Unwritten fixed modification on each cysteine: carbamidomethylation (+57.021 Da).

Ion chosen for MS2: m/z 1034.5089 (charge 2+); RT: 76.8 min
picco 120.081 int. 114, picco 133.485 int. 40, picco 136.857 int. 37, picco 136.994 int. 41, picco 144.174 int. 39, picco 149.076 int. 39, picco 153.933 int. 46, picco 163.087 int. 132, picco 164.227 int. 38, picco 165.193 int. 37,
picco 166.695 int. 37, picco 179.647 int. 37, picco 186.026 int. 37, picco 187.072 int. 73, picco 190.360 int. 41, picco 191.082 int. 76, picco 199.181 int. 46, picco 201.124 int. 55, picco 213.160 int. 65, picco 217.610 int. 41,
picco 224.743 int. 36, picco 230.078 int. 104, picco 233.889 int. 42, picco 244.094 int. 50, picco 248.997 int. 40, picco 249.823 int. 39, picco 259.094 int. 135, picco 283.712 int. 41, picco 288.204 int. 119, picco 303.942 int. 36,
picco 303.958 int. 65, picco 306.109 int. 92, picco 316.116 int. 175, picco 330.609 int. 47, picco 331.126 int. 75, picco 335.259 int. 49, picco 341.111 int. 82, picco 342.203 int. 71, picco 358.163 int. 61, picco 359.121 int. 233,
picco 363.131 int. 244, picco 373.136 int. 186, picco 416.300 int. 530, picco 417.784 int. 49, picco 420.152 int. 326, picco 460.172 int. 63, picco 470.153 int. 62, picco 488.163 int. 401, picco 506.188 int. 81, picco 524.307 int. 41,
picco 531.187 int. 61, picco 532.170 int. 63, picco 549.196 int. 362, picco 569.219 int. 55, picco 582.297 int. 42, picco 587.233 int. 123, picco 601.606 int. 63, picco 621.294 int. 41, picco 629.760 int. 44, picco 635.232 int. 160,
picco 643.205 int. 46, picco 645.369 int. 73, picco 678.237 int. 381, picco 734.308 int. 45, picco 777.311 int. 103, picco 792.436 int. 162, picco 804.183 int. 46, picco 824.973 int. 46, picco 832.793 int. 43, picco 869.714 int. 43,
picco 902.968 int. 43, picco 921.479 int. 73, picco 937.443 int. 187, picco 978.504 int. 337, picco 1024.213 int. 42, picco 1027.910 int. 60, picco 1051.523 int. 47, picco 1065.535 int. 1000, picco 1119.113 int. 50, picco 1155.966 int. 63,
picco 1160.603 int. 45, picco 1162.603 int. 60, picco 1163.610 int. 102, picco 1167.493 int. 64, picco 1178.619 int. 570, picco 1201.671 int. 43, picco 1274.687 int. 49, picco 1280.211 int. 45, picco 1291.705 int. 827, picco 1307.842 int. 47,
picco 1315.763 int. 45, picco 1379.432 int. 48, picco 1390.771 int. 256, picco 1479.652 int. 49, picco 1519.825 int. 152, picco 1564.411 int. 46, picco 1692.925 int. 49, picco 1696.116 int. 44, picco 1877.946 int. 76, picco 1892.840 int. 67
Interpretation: (+43.01)-FDGGEEVLISGEFNDLRK
Conf.: 99%
Precursor error: +6.0 ppm; Bonds covered: 14 of 17; From protein: 2,4-dienoyl-CoA reductase [(3E)-enoyl-CoA-producing], mitochondrial (DECR1, Q16698); Protein positions: 299-316; Order not shown by the fragments: N14-D15, L16-K18
Fragment annotation: Imm-F (120.081) | a1 (163.087) | int(GE) (187.072) | b1 (191.082) | int(IS) (201.124) | int(VL) (213.160) | int(ND) (230.078) | int(GGE) (244.094) | int(EE) (259.094) | b2 (306.109) | int(GEE) (316.116) | int(EVL) (342.203) | int(EEV) (358.163) | int(DGGE) (359.121) | b3 (363.131) | int(GGEE) (373.136) | y3 (416.300) | b4 (420.152) | int(EFND) (506.188) | b5-18 (531.187) | b5 (549.196) | y5 (645.369) | b6 (678.237) | b7 (777.311) | y6 (792.436) | y7 (921.479) | y8 (978.504) | y9 (1065.535) | y10-18 (1160.603) | y10 (1178.619) | y11-17 (1274.687) | y11 (1291.705) | y12 (1390.771) | y13 (1519.825) | y17 (1877.946)

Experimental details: This one is from Homo sapiens. Sample conditions: clinical group: histologically normal; time: adult; material: heart; extract: basic reversed-phase peptide fractionation; method: basic reversed-phase fractionation, LTQ Orbitrap Elite; fraction: 01. Protein cleavage by trypsin. Note that fragmentation was by HCD.